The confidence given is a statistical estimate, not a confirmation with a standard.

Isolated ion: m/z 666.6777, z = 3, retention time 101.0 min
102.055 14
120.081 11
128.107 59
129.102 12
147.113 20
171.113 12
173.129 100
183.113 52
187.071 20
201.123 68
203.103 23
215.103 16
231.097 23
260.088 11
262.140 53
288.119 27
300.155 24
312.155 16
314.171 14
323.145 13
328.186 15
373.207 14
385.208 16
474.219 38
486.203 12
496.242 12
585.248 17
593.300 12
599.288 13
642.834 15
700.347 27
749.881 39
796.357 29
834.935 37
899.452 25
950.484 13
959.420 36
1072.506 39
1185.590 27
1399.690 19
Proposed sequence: VTEGLVDVILYH[+57.0215]QPDDK
Reliability: likely, 75%
Not ruled out: none
Peak annotations:
- 173.129: a2+
- 201.123: b2+
- 262.140: y2+
- 183.113: b2-H2O+
- 749.881: y12++
- 1072.506: y8+
- 474.219: y4+
- 834.935: y14++
- 959.420: y7+
- 796.357: y6+
- 1185.590: y9+
- 700.347: y11++
- 288.119: internal-TEG
- 899.452: y15++
- 300.155: internal-EGL
- 231.097: internal-TE
- 203.103: internal-TE-CO
- 147.113: y1+
- 187.071: internal-EG
- 1399.690: y11+
- 585.248: y5-NH3+
- 312.155: b3-H2O+
- 215.103: internal-VD
- 385.208: internal-GLVD
- 328.186: internal-LVD
- 642.834: y10++
- 314.171: internal-VDV
- 102.055: Imm-E
- 323.145: internal-H[+57.0215]Q
- 171.113: internal-GL
- 129.102: y1-H2O+
- 593.300: y9++

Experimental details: Species of origin: Homo sapiens. The sample: material: CD4+ T helper cells (TH0 culture); treatment: UV crosslinking; extract: oligo-dT RNA interactome capture eluate, RNase treated. Digestion was done with trypsin. Spectra were acquired by HCD fragmentation; the instrument was Q Exactive HF.